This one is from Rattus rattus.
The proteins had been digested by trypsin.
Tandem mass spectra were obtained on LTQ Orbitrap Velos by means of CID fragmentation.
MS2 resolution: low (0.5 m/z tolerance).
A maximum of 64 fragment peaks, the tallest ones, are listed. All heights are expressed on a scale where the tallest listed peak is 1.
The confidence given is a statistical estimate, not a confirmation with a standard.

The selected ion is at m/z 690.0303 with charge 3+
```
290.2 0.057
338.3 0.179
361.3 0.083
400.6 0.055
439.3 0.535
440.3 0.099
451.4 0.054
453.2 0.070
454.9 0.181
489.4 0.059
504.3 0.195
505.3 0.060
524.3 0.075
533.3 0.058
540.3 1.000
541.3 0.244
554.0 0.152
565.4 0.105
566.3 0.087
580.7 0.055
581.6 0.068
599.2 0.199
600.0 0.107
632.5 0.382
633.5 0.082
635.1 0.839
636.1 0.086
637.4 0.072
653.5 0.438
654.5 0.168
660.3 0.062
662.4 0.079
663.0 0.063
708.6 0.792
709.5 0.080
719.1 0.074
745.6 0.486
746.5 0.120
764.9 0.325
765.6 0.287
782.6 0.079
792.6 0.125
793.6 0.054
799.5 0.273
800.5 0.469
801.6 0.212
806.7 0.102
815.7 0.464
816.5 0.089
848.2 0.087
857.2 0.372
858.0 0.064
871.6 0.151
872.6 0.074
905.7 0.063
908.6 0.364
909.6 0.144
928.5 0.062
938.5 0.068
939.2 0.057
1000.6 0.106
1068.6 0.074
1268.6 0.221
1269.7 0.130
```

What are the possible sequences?
1. (itraq8)-DLVLYC(cam)EAFLTTYR (confident)

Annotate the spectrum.
y(2) (338.3) | y(3) (439.3) | y(4) (540.3) | y(5) (653.5) | y(6) (800.5) | y(7) (871.6) | y(8) (1000.6) | y(10)²⁺ (662.4) | y(11)²⁺ (719.1) | b(2) (533.3) | b(3) (632.5) | b(4) (745.6) | b(5) (908.6) | b(5)²⁺ (454.9) | b(6) (1068.6) | b(7)²⁺ (599.2) | b(8) (1268.6) | b(8)²⁺ (635.1) | b(9)²⁺ (708.6) | b(10)²⁺ (764.9) | b(11)²⁺ (815.7) | y(6)-H2O (782.6) | b(11)-H2O²⁺ (806.7) | b(12)-H2O²⁺ (857.2) | b(13)-H2O²⁺ (938.5) | y(3) isotope (440.3) | y(4) isotope (541.3) | b(3) isotope (633.5) | y(5) isotope (654.5) | b(4) isotope (746.5) | y(6) isotope (801.6) | y(7) isotope (872.6) | b(5) isotope (909.6) | b(8) isotope (1269.7)